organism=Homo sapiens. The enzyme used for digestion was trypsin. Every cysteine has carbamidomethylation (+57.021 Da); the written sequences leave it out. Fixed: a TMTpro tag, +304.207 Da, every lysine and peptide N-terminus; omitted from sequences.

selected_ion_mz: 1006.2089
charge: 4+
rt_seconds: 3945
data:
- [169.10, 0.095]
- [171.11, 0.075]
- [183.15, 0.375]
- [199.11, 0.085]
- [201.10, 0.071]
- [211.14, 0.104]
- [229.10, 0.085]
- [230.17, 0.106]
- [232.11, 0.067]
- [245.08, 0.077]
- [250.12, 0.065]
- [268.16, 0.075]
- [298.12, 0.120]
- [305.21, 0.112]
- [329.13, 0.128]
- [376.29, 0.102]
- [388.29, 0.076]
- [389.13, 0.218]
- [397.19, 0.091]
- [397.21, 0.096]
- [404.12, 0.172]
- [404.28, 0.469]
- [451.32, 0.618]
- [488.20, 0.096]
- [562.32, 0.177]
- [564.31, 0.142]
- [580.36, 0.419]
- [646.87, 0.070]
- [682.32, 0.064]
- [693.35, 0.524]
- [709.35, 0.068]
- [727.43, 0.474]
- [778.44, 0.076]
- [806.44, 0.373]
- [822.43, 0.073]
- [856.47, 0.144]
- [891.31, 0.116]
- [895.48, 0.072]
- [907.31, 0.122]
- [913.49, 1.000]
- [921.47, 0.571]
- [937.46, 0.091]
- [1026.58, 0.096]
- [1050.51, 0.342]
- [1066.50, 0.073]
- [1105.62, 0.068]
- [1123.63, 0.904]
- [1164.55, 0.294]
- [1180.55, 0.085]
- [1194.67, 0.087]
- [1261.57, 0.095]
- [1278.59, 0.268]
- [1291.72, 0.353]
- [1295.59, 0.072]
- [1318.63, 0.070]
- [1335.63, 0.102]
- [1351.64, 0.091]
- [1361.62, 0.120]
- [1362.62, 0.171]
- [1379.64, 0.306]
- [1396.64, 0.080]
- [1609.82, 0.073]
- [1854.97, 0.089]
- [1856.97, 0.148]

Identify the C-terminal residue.
Lysine, K.

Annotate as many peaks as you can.
y(1) at 451.32; y(2) at 580.36; y(3) at 727.43; y(4) at 856.47; y(5) at 913.49; y(6) at 1026.58; y(7) at 1123.63; y(7)^2 at 562.32; y(8) at 1194.67; y(9) at 1291.72; b(1) at 404.28; b(2) at 564.31; b(3) at 693.35; b(4) at 806.44; b(5) at 921.47; b(6) at 1050.51; b(7) at 1164.55; b(8) at 1278.59; b(9) at 1379.64; y(5)-H2O at 895.48; y(7)-H2O at 1105.62; b(8)-NH3 at 1261.57; b(9)-H2O at 1361.62; b(9)-NH3 at 1362.62; a(1) at 376.29; a(4) at 778.44; a(9) at 1351.64; PA internal at 169.10; IG internal at 171.11; PI-CO internal at 183.15; TP internal at 199.11; PI internal at 211.14; DE internal at 245.08; PIG internal at 268.16; CPA internal at 329.13; PIGE internal at 397.21; CQD internal at 404.12; tag ion at 305.21

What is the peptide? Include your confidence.
1. VCELDENNTPM(+15.99)CVCQDPTSCPAPIGEFEK	0.98